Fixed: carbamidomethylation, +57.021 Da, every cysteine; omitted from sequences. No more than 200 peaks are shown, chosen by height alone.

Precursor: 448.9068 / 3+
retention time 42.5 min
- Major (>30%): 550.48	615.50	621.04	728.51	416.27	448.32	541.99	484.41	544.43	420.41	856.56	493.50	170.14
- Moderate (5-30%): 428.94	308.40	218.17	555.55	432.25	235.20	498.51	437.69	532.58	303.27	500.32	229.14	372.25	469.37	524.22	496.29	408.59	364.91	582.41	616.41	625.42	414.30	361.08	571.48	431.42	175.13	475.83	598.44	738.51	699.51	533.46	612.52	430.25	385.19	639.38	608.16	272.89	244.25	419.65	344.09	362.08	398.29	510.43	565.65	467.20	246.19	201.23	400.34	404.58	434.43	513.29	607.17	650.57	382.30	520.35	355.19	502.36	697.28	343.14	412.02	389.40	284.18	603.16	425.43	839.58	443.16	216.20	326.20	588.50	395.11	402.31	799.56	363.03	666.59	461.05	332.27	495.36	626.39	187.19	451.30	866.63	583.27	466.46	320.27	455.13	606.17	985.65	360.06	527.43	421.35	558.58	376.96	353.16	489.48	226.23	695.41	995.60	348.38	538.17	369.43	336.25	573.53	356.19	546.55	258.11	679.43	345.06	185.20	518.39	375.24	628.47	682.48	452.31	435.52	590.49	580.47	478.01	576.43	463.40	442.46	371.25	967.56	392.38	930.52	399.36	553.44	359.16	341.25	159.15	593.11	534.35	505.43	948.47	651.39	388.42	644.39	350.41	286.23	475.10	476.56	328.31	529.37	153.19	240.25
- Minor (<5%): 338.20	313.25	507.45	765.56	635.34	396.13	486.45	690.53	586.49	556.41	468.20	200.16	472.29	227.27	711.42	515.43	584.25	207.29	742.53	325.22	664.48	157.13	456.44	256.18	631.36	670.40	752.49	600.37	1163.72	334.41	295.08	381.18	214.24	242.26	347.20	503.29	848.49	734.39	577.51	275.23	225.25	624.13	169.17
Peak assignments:
175.13: y1
218.17: a2
229.14: b2-NH3
246.19: b2
272.89: y4(2+)
303.27: y2
308.40: y5(2+)
343.14: b3-NH3
364.91: y6(2+)
398.29: y3-H2O
416.27: y3
428.94: y7(2+)
443.16: prec-H2O(3+)
484.41: y8-H2O(2+)
493.50: y8(2+)
544.43: y4
550.48: y9(2+)
615.50: y5
616.41: y5 13C
728.51: y6
856.56: y7
985.65: y8
Top hit: NMNEQIAKLQR
Certainty: very strong
Mods: none
Cleavages seen: 9 of 10
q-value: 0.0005
Source protein: ATP synthase-coupling factor 6, mitochondrial (ATP5PF, A0A6J0T9P9)
Location: 72-82
Taxon: Pogona vitticeps
Neutral mass: 1343.699 Da
Order taken from the database: N1-M2

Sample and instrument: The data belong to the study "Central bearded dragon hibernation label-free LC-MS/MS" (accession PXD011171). Species of origin: Pogona vitticeps. Protease: trypsin. The experiment used Orbitrap Fusion Lumos as its mass spectrometer. Fragment masses are of low resolution, good to about 0.5 m/z.